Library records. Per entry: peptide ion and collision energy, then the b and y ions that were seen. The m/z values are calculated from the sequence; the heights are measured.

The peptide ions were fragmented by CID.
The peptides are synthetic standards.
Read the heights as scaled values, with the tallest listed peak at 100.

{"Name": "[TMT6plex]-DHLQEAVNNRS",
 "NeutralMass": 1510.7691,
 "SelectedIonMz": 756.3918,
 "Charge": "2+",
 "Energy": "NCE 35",
 "msms": [[1167.587, 100, "y10"], [660.342, 78, "y6"], [703.871, 73, "b10 2+"], [345.197, 64, "b1"], [852.441, 58, "b5"], [917.444, 50, "y8"], [595.340, 42, "b3"], [482.256, 40, "b2"], [723.399, 38, "b4"], [923.478, 35, "b6"], [1022.547, 35, "b7"], [1030.528, 35, "y9"], [789.385, 26, "y7"], [462.243, 18, "b6 2+"], [490.237, 14, "y4"], [589.305, 14, "y5"], [584.297, 12, "y10 2+"], [1136.590, 10, "b8"], [426.724, 9, "b5 2+"], [625.820, 8, "b9 2+"], [568.799, 6, "b8 2+"], [376.194, 5, "y3"], [511.777, 5, "b7 2+"], [1250.633, 4, "b9"], [515.767, 1, "y9 2+"]]}

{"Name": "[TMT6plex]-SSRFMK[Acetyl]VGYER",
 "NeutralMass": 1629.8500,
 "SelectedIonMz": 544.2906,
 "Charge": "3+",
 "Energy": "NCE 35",
 "msms": [[728.876, 100, "b10 2+"], [664.355, 37, "b9 2+"], [582.823, 33, "b8 2+"], [524.246, 29, "y4"], [623.315, 23, "y5"], [504.779, 17, "b6 2+"], [838.444, 16, "b5"], [793.420, 10, "y6"], [175.119, 8, "y1"], [554.313, 7, "b7 2+"], [280.671, 5, "b3 2+"], [657.835, 4, "y10 2+"], [924.461, 4, "y7"], [1071.529, 4, "y8"], [467.225, 3, "y3"], [707.404, 2, "b4"], [1164.640, 2, "b8"], [304.162, 1, "y2"], [317.202, 1, "b1"], [354.206, 1, "b4 2+"], [397.214, 1, "y6 2+"], [404.234, 1, "b2"], [419.726, 1, "b5 2+"], [536.268, 1, "y8 2+"], [1008.550, 1, "b6"]]}

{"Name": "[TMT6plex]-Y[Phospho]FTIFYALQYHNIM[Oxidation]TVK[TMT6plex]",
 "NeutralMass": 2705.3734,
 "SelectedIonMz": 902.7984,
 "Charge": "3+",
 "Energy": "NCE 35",
 "msms": [[376.276, 100, "y1"], [992.484, 78, "b13 2+"], [836.511, 70, "y5"], [863.463, 64, "y12 2+"], [878.921, 61, "b11 2+"], [950.554, 55, "y6"], [981.468, 53, "b5"], [834.400, 49, "b4"], [576.392, 48, "y3"], [1144.532, 45, "b6"], [473.200, 41, "b1"], [935.942, 41, "b12 2+"], [723.427, 40, "y4"], [1087.613, 37, "y7"], [1215.569, 37, "b7"], [1328.653, 32, "b8"], [1116.526, 30, "b15 2+"], [544.310, 28, "y7 2+"], [936.998, 27, "y13 2+"], [993.540, 27, "y14 2+"], [1456.712, 26, "b9"], [781.932, 24, "y11 2+"], [1250.677, 24, "y8"], [620.268, 20, "b2"], [475.344, 19, "y2"], [746.413, 19, "y10 2+"], [1066.002, 19, "b14 2+"], [1166.060, 17, "b16 2+"], [1619.775, 17, "b10"], [689.871, 16, "y9 2+"], [625.842, 15, "y8 2+"], [1117.598, 15, "y16 2+"], [721.316, 10, "b3"], [1562.856, 9, "y11"], [1044.063, 8, "y15 2+"], [1378.735, 7, "y9"], [288.700, 3, "y3 2+"], [418.759, 3, "y5 2+"], [1491.819, 3, "y10"], [362.217, 1, "y4 2+"]]}